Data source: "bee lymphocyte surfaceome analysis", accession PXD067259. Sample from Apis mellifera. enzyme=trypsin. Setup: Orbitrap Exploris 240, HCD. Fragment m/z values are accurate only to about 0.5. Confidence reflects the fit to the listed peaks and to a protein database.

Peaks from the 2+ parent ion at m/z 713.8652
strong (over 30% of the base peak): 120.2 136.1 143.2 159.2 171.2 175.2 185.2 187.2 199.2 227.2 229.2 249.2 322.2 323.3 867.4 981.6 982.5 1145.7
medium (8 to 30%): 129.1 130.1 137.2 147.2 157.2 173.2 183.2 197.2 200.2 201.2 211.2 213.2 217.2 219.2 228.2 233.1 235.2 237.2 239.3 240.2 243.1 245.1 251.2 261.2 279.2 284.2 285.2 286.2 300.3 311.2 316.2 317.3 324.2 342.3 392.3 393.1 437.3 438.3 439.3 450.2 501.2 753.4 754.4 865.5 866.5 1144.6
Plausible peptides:
1. VAIYDLSLDDFR - high, 99%
PTMs: none
Intensity explained: 26%
Backbone bonds with an ion: 6 of 11
Protein match: Chitinase-like protein EN03 isoform X1 (LOC413324, A0A7M7IRR6)
Taxon: Apis mellifera
Measured neutral mass: 1425.716 Da
Termini: one end was not made by the enzyme
Matched peaks: 120.2 = imm. F, 136.1 = imm. Y, 143.2 = a2, 157.2 = y1-18, 171.2 = b2, 175.2 = y1, 284.2 = b3, 322.2 = y2, 437.3 = y3, 865.5 = y7